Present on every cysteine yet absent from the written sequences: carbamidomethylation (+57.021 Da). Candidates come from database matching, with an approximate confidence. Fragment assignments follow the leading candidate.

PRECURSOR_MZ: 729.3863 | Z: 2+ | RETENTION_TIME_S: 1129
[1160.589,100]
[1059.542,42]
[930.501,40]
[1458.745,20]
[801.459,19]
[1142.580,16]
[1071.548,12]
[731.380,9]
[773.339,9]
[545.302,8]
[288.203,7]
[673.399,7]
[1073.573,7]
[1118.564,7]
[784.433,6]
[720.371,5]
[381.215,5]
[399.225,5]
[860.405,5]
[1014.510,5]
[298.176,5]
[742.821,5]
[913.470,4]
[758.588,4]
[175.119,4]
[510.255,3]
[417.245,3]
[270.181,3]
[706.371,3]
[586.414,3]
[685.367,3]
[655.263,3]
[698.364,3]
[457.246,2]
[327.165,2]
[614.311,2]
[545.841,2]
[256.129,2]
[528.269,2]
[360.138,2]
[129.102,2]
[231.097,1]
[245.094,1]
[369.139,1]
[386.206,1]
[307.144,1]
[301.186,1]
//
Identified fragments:
m/z 1160.59: y9
m/z 1059.54: y8
m/z 930.50: y7
m/z 801.46: y6
m/z 1142.58: y9-H2O
m/z 545.30: y4
m/z 288.20: y2
m/z 673.40: y5
m/z 784.43: y6-NH3
m/z 720.37: parent-H2O²⁺
m/z 381.22: b4-H2O
m/z 399.23: b4
m/z 298.18: b3
m/z 913.47: b8
m/z 175.12: y1
m/z 510.26: b5-H2O
m/z 417.25: y3
m/z 270.18: a3
m/z 528.27: b5
m/z 360.14: internal TEE
m/z 231.10: internal TE
m/z 386.21: internal EQK
Best candidate: [Formyl]-VGLTEEQKQEIR (0.90)
Mods: formylation on the N-terminus; Molecular formula: C61H104N18O23; Theoretical neutral mass: 1456.7522 Da; Error: +4.0 ppm; Intensity explained: 72%; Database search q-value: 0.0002; Source protein: Caltractin (P05434); Residues: 20-31; Species: Chlamydomonas reinhardtii; Neutral mass: 1456.758 Da; Residues the ladder does not order: V1-L3

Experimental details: organism=Chlamydomonas reinhardtii. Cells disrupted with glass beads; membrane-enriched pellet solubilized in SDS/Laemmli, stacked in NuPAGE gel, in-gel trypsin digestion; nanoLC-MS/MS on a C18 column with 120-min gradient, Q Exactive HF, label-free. Sample conditions: material: cells, membrane-enriched pellet; treatment: control (UV-B blocked); time: 16 h; medium: High Salt Medium. The digest was prepared with trypsin. Mass spectrometer used: Q Exactive HF.